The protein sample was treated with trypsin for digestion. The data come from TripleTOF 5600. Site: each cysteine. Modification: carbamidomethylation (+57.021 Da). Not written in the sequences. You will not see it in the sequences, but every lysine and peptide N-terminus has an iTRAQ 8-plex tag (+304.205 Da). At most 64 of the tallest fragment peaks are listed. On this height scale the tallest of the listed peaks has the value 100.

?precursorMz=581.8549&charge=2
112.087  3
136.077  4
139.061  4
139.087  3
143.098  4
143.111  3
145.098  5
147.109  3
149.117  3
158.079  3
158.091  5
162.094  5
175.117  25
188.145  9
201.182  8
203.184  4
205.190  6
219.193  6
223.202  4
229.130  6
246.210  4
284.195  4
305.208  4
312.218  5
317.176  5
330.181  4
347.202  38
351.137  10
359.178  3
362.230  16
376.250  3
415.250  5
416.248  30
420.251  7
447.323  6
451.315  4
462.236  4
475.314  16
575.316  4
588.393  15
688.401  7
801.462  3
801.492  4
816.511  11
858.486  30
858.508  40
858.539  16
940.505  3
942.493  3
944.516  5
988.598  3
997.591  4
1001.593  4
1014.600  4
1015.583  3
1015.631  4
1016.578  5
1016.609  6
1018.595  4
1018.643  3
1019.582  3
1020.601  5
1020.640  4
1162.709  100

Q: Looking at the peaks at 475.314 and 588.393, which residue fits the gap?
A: The residue matching the gap of 113.079 is leucine or isoleucine (L/I), residue mass 113.084.

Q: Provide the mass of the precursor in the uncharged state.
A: Using (m/z − 1.00728) × 2, the mass is 1161.695 Da.

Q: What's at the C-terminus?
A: R (arginine).

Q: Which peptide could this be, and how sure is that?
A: GILIDTAR
Confidence: very strong

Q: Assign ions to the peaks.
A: 175.117 -> y1; 347.202 -> y3; 462.236 -> y4; 575.316 -> y5; 688.401 -> y6; 801.492 -> y7; 362.230 -> b1; 475.314 -> b2; 588.393 -> b3; 816.511 -> b5; 988.598 -> b7; 158.091 -> y1-NH3; 229.130 -> y2-NH3; 330.181 -> y3-NH3; 447.323 -> a2; 1162.709 -> prec; 112.087 -> immonium R-NH3

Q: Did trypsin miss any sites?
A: Missed cleavages: none.

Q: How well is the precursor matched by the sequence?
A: Theory gives m/z 581.8585; the error is then -6.2 ppm.